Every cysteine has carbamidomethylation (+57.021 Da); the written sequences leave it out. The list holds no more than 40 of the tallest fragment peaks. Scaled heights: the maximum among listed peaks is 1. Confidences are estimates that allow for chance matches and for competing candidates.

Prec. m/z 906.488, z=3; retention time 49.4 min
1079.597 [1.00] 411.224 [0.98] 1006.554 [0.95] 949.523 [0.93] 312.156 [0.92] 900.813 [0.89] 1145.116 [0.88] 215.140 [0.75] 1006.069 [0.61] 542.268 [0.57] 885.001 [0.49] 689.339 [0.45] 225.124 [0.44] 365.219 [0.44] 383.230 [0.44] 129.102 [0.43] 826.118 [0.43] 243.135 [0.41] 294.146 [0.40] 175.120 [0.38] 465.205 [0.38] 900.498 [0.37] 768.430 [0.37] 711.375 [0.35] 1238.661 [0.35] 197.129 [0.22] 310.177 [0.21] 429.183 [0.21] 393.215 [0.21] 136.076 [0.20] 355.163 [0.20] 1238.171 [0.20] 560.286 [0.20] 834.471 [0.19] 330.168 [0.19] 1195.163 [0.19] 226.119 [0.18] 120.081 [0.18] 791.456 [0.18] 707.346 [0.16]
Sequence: ELSVMFIETSAKTGYNVKQLFRR [90%]
Chemical formula: C122H197N33O35S
Bond coverage: 9 of 22
Species: Homo sapiens
Peak labels:
1079.597 [1.00] [y18^2+] 411.224 [0.98] [b4-H2O] 1006.554 [0.95] [none] 949.523 [0.93] [y16^2+] 312.156 [0.92] [b3-H2O] 900.813 [0.89] [precursor-NH3^3+] 1145.116 [0.88] [y19^2+] 215.140 [0.75] [a2] 1006.069 [0.61] [y17^2+] 542.268 [0.57] [b5-H2O] 885.001 [0.49] [y15^2+] 689.339 [0.45] [b6-H2O] 225.124 [0.44] [b2-H2O] 365.219 [0.44] [none] 383.230 [0.44] [none] 129.102 [0.43] [none] 826.118 [0.43] [none] 243.135 [0.41] [b2] 294.146 [0.40] [none] 175.120 [0.38] [y1] 465.205 [0.38] [none] 900.498 [0.37] [precursor-H2O^3+] 768.430 [0.37] [none] 711.375 [0.35] [none] 1238.661 [0.35] [none] 197.129 [0.22] [none] 310.177 [0.21] [none] 429.183 [0.21] [none] 393.215 [0.21] [none] 136.076 [0.20] [immonium Y] 355.163 [0.20] [none] 1238.171 [0.20] [y21^2+] 560.286 [0.20] [none] 834.471 [0.19] [y14^2+] 330.168 [0.19] [b3] 1195.163 [0.19] [none] 226.119 [0.18] [none] 120.081 [0.18] [immonium F] 791.456 [0.18] [none] 707.346 [0.16] [b6]

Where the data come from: The origin of the sample is Homo sapiens. Proteins were cut into peptides with trypsin. The technique used to fragment the peptides was HCD.